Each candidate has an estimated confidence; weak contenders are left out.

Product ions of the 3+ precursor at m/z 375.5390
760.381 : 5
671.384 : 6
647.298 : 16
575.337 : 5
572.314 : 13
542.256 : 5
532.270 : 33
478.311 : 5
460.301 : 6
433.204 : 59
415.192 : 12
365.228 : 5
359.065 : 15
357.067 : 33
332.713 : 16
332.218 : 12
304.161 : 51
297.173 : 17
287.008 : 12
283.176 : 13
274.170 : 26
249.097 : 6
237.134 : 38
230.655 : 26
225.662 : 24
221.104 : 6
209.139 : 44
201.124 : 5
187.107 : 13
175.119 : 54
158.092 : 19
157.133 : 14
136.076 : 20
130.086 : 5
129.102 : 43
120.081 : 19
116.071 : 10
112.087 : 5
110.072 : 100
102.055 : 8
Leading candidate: HVKLN(+0.98)VEER, probability 99%
Modified residues: deamidation on N5; Molecular formula: C48H81N15O16; Monoisotopic mass: 1123.5986 Da; Matched intensity: 61%; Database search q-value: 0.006; Protein: Ephrin type-A receptor 2 (EPHA2, P29317); Taxon: Homo sapiens; Neutral mass: 1123.595 Da; Residues the ladder does not order: H1-V2
Fragment assignments:
mz,ion
102.055,immonium E
110.072,immonium H
112.087,immonium R-NH3
158.092,y1-NH3
175.119,y1
209.139,a2
230.655,b4-H2O 2+
237.134,b2
297.173,b5 2+
304.161,y2
365.228,b3
415.192,y3-H2O
433.204,y3
460.301,b4-H2O
478.311,b4
532.270,y4
647.298,y5
760.381,y6

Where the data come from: The material is from Homo sapiens. Sample conditions: strain: 5-8F nasopharyngeal carcinoma cell line; material: cell lysate; health: nasopharyngeal carcinoma; extract: anti-EphA2 co-immunoprecipitate, SDS-PAGE in-gel tryptic digest. Digestion: trypsin. Note that the data were acquired on Q Exactive with HCD fragmentation.